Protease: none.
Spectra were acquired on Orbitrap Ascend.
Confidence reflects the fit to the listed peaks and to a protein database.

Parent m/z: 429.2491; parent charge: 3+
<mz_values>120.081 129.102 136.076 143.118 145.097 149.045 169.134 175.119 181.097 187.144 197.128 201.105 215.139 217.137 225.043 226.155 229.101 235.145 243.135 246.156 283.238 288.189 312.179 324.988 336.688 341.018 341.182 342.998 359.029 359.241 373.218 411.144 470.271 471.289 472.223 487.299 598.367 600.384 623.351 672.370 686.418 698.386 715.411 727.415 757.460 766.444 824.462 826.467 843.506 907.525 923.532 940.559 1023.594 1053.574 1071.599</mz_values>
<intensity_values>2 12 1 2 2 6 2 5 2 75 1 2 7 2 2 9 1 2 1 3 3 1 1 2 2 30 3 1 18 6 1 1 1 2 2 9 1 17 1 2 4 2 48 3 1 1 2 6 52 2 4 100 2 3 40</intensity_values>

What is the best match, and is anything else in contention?
TIMPKDIQLAR
Confidence: high

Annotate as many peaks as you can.
940.559 [y8+]; 187.144 [a2+]; 843.506 [y7+]; 715.411 [y6+]; 1071.599 [y9+]; 600.384 [y5+]; 226.155 [int. PK]; 487.299 [y4+]; 215.139 [b2+]; 359.241 [y3+]; 175.119 [y1+]; 923.532 [y8-NH3+]; 246.156 [y2+]; 341.182 [int. PKD]; 201.105 [int. MP-CO]; 472.223 [int. MPKD]; 698.386 [y6-NH3+]; 470.271 [y4-NH3+]; 197.128 [b2-H2O+]; 229.101 [int. MP]

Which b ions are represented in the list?
b2.